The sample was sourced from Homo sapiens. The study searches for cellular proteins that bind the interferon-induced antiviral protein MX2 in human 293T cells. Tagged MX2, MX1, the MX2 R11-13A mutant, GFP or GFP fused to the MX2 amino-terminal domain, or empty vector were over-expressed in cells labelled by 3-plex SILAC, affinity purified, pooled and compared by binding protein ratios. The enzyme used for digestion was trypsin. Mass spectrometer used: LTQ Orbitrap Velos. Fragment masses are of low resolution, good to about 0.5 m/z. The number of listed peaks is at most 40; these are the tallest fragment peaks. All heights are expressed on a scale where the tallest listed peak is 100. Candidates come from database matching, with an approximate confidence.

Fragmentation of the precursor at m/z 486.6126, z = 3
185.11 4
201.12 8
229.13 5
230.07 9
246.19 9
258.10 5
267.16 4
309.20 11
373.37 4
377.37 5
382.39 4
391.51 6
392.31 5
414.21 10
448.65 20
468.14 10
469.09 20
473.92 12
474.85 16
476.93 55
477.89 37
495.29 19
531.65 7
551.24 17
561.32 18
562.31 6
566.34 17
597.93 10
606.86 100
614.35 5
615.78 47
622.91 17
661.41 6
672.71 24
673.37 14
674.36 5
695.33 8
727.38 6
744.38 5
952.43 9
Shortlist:
1) LK[Label:2H(4)]K[Label:2H(4)]QPC[Carbamidomethyl]EAWAGR[Label:13C(6)] (confidence 0.99)
Formula: C57[13C]6H94[2H]8N20O17S
Precursor error: +0.3 ppm
Explained intensity: 46%
Bonds covered: 7 of 11
Protein match: Interferon-induced GTP-binding protein Mx2 (MX2, P20592)
Taxon: Homo sapiens
Residues the ladder does not order: K3-Q4, P5-C6, A10-R12
Peak identities:
185.11 4 n/a
201.12 8 n/a
229.13 5 b2-17
230.07 9 n/a
246.19 9 b2
258.10 5 n/a
267.16 4 n/a
309.20 11 y3
373.37 4 b6-18^2
377.37 5 n/a
382.39 4 b6^2
391.51 6 n/a
392.31 5 n/a
414.21 10 n/a
448.65 20 n/a
468.14 10 n/a
469.09 20 n/a
473.92 12 n/a
474.85 16 n/a
476.93 55 y8^2
477.89 37 n/a
495.29 19 y4
531.65 7 n/a
551.24 17 n/a
561.32 18 n/a
562.31 6 n/a
566.34 17 y5
597.93 10 y10-18^2
606.86 100 y10^2
614.35 5 n/a
615.78 47 n/a
622.91 17 n/a
661.41 6 n/a
672.71 24 y11^2
673.37 14 n/a
674.36 5 n/a
695.33 8 y6
727.38 6 n/a
744.38 5 n/a
952.43 9 y8